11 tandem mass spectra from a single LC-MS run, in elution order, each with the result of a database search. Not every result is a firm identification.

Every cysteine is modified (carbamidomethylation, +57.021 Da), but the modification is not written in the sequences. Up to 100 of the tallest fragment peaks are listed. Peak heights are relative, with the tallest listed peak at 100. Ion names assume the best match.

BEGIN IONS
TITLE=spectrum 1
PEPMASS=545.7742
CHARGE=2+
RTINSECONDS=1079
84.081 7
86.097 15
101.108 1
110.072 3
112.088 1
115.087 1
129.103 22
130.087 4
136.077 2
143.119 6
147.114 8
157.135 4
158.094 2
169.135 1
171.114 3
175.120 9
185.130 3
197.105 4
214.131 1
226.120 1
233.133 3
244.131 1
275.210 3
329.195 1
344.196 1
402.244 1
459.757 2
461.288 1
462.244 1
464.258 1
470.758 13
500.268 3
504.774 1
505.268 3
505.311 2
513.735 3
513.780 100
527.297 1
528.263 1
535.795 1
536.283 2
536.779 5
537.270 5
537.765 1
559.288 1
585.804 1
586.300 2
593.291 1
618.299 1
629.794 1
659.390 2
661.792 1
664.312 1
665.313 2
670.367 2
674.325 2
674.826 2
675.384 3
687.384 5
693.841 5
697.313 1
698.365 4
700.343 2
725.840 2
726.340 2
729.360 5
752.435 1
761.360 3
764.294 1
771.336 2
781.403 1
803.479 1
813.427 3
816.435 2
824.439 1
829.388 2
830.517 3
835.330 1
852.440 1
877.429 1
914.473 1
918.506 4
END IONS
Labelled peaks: -
Sequences that fit: unknown

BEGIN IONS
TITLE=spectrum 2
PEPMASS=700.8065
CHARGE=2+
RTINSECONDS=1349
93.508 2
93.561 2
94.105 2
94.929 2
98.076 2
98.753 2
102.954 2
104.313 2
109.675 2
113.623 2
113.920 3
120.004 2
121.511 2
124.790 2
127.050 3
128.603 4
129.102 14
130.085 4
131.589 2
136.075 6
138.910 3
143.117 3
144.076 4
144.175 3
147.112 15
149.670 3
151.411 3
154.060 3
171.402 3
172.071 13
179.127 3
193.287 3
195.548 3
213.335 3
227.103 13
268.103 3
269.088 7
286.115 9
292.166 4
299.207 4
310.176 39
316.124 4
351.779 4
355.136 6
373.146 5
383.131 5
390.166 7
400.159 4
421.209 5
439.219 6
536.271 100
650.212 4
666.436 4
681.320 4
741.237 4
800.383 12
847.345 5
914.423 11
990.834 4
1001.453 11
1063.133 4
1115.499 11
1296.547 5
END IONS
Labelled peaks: y1 +K (147.112) | y2 +Y (310.176) | y3 +E (439.219) | y4 +P (536.271) | y6 +TY (800.383) | y7 +N (914.423) | y8 +S (1001.453) | y9 +N (1115.499) | b2 +NG (172.071) | b3 +N (286.115) | b4 +N (400.159) | y1-H2O (129.102) | y1-NH3 (130.085) | y2-H2O (292.166) | y3-H2O (421.209) | y5-H2O (681.320) | b2-H2O (154.060) | b3-H2O (268.103) | b3-NH3 (269.088) | b4-NH3 (383.131) | a2 (144.076) | internal-PE (227.103) | internal-NNS (316.124) | internal-GNNS (373.146) | internal-YPE (390.166) | Y immonium (136.075)
Sequences that fit: {"NGNNSNTYPEYK": "99%"}
Theoretical neutral mass: 1399.6004 Da | Error: -1.4 ppm | Matched intensity: 74% | Cleavages seen: 9 of 11 | Protein's organism: Prevotella intermedia

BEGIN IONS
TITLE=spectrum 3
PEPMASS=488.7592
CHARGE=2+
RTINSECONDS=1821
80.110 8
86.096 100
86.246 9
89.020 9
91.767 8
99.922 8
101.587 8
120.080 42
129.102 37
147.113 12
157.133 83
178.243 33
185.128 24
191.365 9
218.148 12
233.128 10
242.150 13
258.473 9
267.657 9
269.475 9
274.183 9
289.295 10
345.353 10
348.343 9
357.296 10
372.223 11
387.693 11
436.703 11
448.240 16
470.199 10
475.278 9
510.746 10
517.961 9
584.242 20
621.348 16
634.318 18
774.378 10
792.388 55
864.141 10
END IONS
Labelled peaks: y1 +K (147.113) | y2 +A (218.148) | y4 +SE(+14.02) (448.240) | y5 +W (634.318) | y7 +GT (792.388) | b2 +AL (185.128) | b3 +G (242.150) | y1-H2O (129.102) | y7-H2O (774.378) | y7-H2O^2 (387.693) | a2 (157.133) | L/I immonium (86.096)
Sequences that fit: {"ALGTWSE(+14.02)AK": "90%"}
Theoretical neutral mass: 975.5025 Da | Error: +1.3 ppm | Matched intensity: 55% | Cleavages seen: 6 of 8

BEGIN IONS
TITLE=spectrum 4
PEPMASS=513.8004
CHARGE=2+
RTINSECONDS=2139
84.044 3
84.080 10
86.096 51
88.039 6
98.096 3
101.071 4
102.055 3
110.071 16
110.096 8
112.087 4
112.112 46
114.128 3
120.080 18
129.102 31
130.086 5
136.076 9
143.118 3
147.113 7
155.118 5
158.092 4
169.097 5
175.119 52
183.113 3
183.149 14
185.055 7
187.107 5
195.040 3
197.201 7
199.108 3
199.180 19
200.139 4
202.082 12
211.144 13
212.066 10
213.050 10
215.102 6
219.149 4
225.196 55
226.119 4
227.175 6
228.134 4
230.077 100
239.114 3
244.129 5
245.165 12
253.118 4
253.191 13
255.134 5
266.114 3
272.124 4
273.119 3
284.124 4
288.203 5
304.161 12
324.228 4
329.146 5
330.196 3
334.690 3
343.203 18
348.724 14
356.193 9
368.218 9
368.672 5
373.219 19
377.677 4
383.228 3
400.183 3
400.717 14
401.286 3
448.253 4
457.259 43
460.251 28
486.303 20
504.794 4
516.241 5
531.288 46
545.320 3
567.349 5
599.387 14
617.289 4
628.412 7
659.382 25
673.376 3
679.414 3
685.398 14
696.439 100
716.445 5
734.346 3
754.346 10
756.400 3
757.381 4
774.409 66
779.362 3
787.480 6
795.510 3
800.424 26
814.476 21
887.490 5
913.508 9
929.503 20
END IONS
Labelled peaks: -
Sequences that fit: none found

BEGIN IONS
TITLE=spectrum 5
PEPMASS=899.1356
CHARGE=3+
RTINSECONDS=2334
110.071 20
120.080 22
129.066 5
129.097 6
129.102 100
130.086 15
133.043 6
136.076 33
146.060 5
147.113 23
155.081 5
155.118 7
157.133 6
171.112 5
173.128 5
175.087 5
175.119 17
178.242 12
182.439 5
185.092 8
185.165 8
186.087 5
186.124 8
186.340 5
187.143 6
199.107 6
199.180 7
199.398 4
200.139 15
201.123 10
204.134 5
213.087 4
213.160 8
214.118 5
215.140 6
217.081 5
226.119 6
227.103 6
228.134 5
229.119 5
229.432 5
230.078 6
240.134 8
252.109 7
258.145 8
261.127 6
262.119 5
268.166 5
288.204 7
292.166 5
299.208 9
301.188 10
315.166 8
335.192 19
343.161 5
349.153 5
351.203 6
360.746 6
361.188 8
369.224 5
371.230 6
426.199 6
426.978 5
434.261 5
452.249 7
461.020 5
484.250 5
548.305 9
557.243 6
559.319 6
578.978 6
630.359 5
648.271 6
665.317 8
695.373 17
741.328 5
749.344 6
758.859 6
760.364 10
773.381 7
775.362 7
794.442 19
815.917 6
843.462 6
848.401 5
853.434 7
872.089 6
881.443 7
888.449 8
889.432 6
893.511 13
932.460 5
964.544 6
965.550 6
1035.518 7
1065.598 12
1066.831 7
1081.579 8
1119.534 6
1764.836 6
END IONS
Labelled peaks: y1 +K (147.113) | y3 +TS (335.192) | y4 +V (434.261) | y5 +N (548.305) | y6 +F (695.373) | y7 +V (794.442) | y8 +V (893.511) | y9 +A (964.544) | y10 +T (1065.598) | b2 +AK (200.139) | b3 +V (299.208) | b6 +ENW(+31.99) (760.364) | b7 +K (888.449) | b14^2 (815.917) | y1-H2O (129.102) | y1-NH3 (130.086) | internal-LNS (315.166) | internal-VEN (343.161) | internal-VFN (361.188) | internal-KEL (371.230) | F immonium (120.080) | y9 iso1 (965.550)
Sequences that fit: {"AKVENW(+31.99)KELGLNSETAVVFNVTSK": "85%"}
Theoretical neutral mass: 2694.3865 Da | Error: -0.6 ppm | Matched intensity: 39% | Cleavages seen: 13 of 23 | Protein's organism: Prevotella intermedia

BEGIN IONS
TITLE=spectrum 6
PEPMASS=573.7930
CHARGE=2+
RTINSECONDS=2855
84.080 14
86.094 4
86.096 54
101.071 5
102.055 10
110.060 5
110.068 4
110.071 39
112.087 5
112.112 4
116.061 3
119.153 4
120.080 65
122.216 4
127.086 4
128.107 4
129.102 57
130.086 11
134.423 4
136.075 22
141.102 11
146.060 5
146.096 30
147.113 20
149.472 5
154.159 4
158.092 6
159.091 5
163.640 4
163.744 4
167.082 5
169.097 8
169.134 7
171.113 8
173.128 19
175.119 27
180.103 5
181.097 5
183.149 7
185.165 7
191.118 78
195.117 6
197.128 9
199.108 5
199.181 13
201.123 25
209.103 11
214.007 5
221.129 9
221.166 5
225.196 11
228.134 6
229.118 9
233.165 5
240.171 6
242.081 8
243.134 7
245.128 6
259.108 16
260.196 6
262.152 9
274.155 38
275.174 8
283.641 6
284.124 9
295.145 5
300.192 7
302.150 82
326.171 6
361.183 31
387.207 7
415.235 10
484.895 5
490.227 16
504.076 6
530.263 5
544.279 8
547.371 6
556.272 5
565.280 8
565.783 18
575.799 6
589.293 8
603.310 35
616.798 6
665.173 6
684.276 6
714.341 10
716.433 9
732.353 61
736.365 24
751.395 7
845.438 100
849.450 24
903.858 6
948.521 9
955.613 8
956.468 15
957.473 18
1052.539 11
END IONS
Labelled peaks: y1 +R (175.119) | y3 +GE (361.183) | y4 +E (490.227) | y5 +I (603.310) | y6 +E (732.353) | y7 +I (845.438) | b2 +(+26.02)-FQ (302.150) | b3 +I (415.235) | b4 +E (544.279) | y1-NH3 (158.092) | y6-H2O (714.341) | y8-NH3 (956.468) | a1 (146.096) | a2 (274.155) | p-NH3^2 (565.280) | internal-IE (243.134) | L/I immonium (86.096) | Q immonium (101.071) | E immonium (102.055) | R-NH3 immonium (112.087) | F immonium (120.080) | y8-NH3 iso1 (957.473)
Sequences that fit: {"(+26.02)-FQIEIEGER": "90%"}
Theoretical neutral mass: 1145.5717 Da | Error: -0.2 ppm | Matched intensity: 45% | Cleavages seen: 6 of 8

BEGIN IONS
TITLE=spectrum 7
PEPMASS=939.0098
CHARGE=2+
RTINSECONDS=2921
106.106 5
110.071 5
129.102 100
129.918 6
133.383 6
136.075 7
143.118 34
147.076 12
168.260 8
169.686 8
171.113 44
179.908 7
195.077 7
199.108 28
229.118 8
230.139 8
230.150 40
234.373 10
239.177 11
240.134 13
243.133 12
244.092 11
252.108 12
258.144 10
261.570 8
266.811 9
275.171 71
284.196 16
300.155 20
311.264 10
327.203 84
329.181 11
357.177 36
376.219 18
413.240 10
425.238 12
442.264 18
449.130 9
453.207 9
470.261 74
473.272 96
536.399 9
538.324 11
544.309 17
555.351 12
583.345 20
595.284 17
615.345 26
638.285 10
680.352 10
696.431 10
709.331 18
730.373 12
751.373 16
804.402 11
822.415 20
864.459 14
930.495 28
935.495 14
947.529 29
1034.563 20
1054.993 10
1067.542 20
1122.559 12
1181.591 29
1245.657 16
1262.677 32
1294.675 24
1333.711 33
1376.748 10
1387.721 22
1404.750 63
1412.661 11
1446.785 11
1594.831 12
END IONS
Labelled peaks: y1 +Q (147.076) | y2 +K (275.171) | y3 +T (376.219) | y4 +P (473.272) | y5 +A (544.309) | y6 +A (615.345) | y7 +D (730.373) | y9 +SI (930.495) | y10 +H (1067.542) | y11 +N (1181.591) | y12 +L (1294.675) | b2 +GI (171.113) | b3 +I (284.196) | b5 +DA (470.261) | b6 +I (583.345) | b7 +L (696.431) | b9 +NH (947.529) | b10 +S (1034.563) | b12 +ID (1262.677) | b13 +A (1333.711) | b14 +A (1404.750) | y2-NH3 (258.144) | b12-NH3 (1245.657) | b14-NH3 (1387.721) | a2 (143.118) | a5 (442.264) | a6 (555.351) | a14 (1376.748) | internal-PT (199.108) | internal-ID (229.118) | internal-TK (230.150) | internal-AAP (240.134) | internal-NH (252.108) | internal-IDA (300.155) | internal-PTK (327.203) | internal-IIDA (413.240) | internal-HSID (453.207) | H immonium (110.071)
Sequences that fit: {"GIIDAILNHSIDAAPTKQ": "99%"}
Theoretical neutral mass: 1876.0054 Da | Error: -0.2 ppm | Matched intensity: 67% | Cleavages seen: 15 of 17 | Protein's organism: Prevotella intermedia

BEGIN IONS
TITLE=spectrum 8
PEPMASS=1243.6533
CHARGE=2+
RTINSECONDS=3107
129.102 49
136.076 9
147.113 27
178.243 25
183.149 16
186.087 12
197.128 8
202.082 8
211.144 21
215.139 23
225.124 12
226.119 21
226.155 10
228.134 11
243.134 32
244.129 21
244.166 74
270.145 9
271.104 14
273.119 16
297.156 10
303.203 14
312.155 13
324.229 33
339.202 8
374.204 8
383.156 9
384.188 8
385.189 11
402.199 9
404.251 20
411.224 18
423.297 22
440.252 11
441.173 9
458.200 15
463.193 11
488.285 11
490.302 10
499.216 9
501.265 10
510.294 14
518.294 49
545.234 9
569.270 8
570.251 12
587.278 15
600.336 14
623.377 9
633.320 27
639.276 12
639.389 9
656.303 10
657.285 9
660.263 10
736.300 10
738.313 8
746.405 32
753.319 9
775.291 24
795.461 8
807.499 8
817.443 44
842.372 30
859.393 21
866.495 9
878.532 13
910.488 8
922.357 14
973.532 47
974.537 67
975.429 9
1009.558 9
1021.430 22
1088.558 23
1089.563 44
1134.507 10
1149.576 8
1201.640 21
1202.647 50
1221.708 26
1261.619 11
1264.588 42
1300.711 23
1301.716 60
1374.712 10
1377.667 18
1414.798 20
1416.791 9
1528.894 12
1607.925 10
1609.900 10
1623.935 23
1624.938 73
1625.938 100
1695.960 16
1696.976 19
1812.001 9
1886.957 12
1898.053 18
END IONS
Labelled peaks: y1 +K (147.113) | y2 +P (244.166) | y4 +FV (490.302) | y11 (1264.588) | y12 +L (1377.667) | y17 (1886.957) | b2 +EL (243.134) | b7 (795.461) | b8 +D (910.488) | b9 +V (1009.558) | b11 +VL (1221.708) | y1-H2O (129.102) | y2-H2O (226.155) | b2-H2O (225.124) | b13-H2O (1414.798) | a2 (215.139)
Sequences that fit: {"ELLDKPVDVVLPNGFEDDFVPK isolated at M+1": "90%"}
Theoretical neutral mass: 2484.2788 Da | Matched intensity: 19% | Cleavages seen: 10 of 21

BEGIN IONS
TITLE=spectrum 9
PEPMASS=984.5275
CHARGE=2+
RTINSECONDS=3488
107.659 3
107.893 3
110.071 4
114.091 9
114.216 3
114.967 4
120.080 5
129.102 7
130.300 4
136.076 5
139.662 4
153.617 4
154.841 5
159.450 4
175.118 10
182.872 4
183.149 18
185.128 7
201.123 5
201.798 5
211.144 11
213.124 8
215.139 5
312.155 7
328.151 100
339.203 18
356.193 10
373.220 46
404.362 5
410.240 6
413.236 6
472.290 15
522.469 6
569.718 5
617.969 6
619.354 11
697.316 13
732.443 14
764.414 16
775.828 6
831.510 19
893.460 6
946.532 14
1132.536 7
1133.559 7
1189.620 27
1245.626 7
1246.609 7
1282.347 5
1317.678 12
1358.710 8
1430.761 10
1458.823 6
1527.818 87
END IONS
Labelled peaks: y1 +R (175.118) | y3 +PT (373.220) | y4 +V (472.290) | y5 +F (619.354) | y6 +L (732.443) | y7 +V (831.510) | y8 +D (946.532) | y10 +NE (1189.620) | y11 +Q (1317.678) | y12 +L (1430.761) | y13 +P (1527.818) | y13^2 (764.414) | b2 +(+27.99)-IA (213.124) | b3 +D (328.151) | b8 (893.460) | y3-NH3 (356.193) | a1 (114.091) | a2 (185.128) | internal-IP-CO (183.149) | internal-IP (211.144) | internal-PLQ (339.203) | internal-PLQNED (697.316) | F immonium (120.080)
Sequences that fit: {"(+27.99)-IADIPLQNEDVLFVPTR": "85%"}
Theoretical neutral mass: 1967.0364 Da | Error: +2.1 ppm | Matched intensity: 75% | Cleavages seen: 14 of 16

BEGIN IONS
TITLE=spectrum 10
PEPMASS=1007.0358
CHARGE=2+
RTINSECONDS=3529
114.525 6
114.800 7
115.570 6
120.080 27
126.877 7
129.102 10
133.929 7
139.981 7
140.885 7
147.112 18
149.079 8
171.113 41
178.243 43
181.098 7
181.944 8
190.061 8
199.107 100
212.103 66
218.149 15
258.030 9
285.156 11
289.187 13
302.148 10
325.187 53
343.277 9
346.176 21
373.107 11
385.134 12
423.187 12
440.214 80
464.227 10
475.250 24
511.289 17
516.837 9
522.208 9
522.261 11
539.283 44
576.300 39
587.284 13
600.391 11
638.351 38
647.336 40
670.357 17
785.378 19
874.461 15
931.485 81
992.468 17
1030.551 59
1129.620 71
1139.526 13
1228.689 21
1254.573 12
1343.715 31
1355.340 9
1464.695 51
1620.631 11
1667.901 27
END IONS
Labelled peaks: y1 +K (147.112) | y2 +A (218.149) | y3 +A (289.187) | y5 +GE (475.250) | y6 +T (576.300) | y7 +A (647.336) | y9 +NI (874.461) | y10 +G (931.485) | y11 +V (1030.551) | y12 +V (1129.620) | y13 +V (1228.689) | y14 +D (1343.715) | y17 +PNL (1667.901) | b2 +(+26.02)-TA (199.107) | b3 +F (346.176) | b6 +PNL (670.357) | b7 +D (785.378) | y1-H2O (129.102) | b2-H2O (181.098) | a2 (171.113) | internal-PN (212.103) | internal-GNI (285.156) | internal-PNL (325.187) | internal-PNLD (440.214) | internal-PNLDV (539.283) | internal-PNLDVV (638.351) | F immonium (120.080)
Sequences that fit: {"(+26.02)-TAFPNLDVVVGNIATGEAAK": "85%"}
Theoretical neutral mass: 2012.0579 Da | Error: -0.4 ppm | Matched intensity: 73% | Cleavages seen: 14 of 19 | Protein's organism: Prevotella intermedia

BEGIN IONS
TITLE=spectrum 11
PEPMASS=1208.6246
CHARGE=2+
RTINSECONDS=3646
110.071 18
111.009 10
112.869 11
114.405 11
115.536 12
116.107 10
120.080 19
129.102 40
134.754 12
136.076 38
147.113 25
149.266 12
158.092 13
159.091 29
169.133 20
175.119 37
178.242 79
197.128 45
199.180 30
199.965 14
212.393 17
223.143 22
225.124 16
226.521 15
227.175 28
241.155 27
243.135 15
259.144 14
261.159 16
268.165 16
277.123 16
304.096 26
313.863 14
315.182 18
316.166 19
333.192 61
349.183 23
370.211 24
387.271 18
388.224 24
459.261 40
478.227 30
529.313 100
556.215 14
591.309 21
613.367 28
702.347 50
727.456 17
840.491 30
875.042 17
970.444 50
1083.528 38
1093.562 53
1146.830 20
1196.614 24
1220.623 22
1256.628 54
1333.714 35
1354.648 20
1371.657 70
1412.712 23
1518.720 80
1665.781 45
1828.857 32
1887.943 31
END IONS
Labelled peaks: y1 +K (147.113) | y2 +W (333.192) | y4 +PV (529.313) | y11 (1220.623) | y12 +I (1333.714) | b2 +(+26.02)-IT (241.155) | b3 +F (388.224) | b4 +A (459.261) | b7 +ADG (702.347) | b9 +MH (970.444) | b10 +I (1083.528) | b11 +I (1196.614) | b18 (1887.943) | y1-H2O (129.102) | y2-H2O (315.182) | y2-NH3 (316.166) | b2-H2O (223.143) | b3-H2O (370.211) | internal-DGM (304.096) | H immonium (110.071) | F immonium (120.080) | W immonium (159.091)
Sequences that fit: {"(+26.02)-ITFAADGMHIIGSAFTVEPVWK": "40%"}

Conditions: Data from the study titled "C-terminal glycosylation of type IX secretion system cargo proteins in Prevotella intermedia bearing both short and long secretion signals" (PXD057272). The specimen is from Prevotella intermedia ATCC 25611 = DSM 20706. The study characterises C-terminal glycosylation and signal cleavage of type IX secretion system cargo proteins in Prevotella intermedia, which carry short or long C-terminal signal domains. Membrane and outer membrane vesicle fractions were partially deglycosylated, separated by SDS-PAGE into gel segments and analysed by LC-MS/MS; culture fluid proteins below 10 kDa were analysed to locate cleavage sites. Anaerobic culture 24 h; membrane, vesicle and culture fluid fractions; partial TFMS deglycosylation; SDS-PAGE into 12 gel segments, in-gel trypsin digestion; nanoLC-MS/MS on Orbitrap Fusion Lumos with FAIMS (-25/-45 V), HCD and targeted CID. Experimental condition: strain: ATCC 25611; medium: brain-heart infusion and tryptic soy broth with hemin, vitamin K and cysteine; time: 24 h growth. Enzyme: trypsin. MS/MS acquired on Orbitrap Fusion Lumos.